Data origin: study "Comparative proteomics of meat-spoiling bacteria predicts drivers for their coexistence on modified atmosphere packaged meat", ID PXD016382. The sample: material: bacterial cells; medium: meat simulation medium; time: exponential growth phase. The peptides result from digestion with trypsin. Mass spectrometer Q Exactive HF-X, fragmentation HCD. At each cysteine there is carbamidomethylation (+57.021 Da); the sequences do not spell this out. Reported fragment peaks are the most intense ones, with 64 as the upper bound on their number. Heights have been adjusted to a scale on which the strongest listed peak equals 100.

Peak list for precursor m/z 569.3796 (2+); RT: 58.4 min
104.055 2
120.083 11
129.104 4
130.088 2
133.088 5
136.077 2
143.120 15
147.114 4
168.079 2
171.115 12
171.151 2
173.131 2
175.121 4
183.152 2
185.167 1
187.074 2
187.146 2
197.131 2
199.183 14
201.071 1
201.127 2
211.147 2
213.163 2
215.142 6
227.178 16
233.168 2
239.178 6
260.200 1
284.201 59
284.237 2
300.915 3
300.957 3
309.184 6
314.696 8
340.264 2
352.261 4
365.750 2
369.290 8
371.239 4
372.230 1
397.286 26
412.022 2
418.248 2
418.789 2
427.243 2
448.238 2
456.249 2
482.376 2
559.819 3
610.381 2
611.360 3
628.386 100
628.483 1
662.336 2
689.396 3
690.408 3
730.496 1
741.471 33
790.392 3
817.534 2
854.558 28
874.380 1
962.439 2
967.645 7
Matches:
1. GIIIIPLSGVR	very strong
Chemical formula: C53H96N14O13; Bonds covered: 6 of 10; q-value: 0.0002; Species: Carnobacterium divergens; Measured neutral mass: 1136.745 Da; Stretches of unproven order: G1-I2, P6-L7, S8-V10
Assigned peaks: 175.12 = y1 | 418.25 = y4 | 628.39 = y6 | 314.70 = y6++ | 741.47 = y7 | 371.24 = y7++ | 854.56 = y8 | 967.65 = y9 | 171.12 = b2 | 284.20 = b3 | 397.29 = b4 | 610.38 = y6-H2O | 611.36 = y6-NH3 | 143.12 = a2 | 369.29 = a4 | 173.13 = int LS-CO | 183.15 = int IP-CO | 199.18 = int II-CO | 201.13 = int LS | 211.15 = int IP | 227.18 = int II | 340.26 = int III